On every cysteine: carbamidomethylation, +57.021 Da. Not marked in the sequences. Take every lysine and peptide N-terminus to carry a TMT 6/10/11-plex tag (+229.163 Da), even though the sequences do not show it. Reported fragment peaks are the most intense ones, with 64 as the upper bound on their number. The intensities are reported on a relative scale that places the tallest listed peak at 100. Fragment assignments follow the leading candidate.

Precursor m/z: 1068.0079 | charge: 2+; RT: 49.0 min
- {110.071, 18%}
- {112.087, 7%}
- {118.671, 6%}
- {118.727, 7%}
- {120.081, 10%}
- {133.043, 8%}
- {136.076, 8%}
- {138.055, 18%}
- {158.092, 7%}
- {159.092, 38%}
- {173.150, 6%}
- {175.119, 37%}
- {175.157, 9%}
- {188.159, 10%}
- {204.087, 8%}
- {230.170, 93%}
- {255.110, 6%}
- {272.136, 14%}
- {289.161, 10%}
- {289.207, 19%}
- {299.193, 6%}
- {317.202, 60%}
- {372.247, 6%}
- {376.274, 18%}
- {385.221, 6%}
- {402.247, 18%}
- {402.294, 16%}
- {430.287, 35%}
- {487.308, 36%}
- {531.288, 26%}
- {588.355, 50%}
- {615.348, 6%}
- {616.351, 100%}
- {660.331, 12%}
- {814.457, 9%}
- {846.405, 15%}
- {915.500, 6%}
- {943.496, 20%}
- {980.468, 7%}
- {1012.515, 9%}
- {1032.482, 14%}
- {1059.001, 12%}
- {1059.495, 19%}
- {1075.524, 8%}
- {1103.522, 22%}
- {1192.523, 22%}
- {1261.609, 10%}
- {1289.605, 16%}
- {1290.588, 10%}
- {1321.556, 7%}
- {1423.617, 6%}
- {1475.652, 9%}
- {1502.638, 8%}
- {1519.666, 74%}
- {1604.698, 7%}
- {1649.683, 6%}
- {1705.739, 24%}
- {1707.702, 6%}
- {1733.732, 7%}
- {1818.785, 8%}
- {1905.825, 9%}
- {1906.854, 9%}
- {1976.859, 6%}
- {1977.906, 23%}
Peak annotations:
175.119 y1
289.161 y2
402.247 y3
531.288 y4
660.331 y5
846.405 y6
1032.482 y7
1192.523 y8
1321.556 y9
1519.666 y11
1705.739 y13
317.202 b1
430.287 b2
487.308 b3
616.351 b4
814.457 b6
943.496 b7
1103.522 b8
1289.605 b9
158.092 y1-NH3
272.136 y2-NH3
385.221 y3-NH3
1502.638 y11-NH3
289.207 a1
402.294 a2
588.355 a4
915.500 a7
1075.524 a8
1261.609 a9
1059.001 prec-H2O++
1059.495 prec-NH3++
112.087 imm. R-NH3
133.043 imm. C(cam)
159.092 imm. W
230.170 cleaved tag
Interpretation: SLGEPTECWWEEINR
How sure: very high, 99%
Alternatives: none
Elemental formula: C91[13C]4H140N23[15N]O30S; Calculated mass: 2133.9992 Da; Precursor mass error: +0.9 ppm; Matched intensity: 77%; Cleavages seen: 13 of 14; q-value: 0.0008; Protein match: Dermatopontin (DPT, Q07507); Protein positions: 83-97; Taxon: Homo sapiens; Precursor neutral mass: 2134.001 Da

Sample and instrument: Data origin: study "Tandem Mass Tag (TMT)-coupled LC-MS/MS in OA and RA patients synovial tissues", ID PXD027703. The sample originates from Homo sapiens. Sample conditions: run type: fraction series; material: synovial tissue; mixed groups: rheumatoid arthritis pools and osteoarthritis pools; extract: high pH reversed-phase peptide fraction. The proteins were cleaved with trypsin. Spectra were acquired by HCD fragmentation; the instrument was Q Exactive.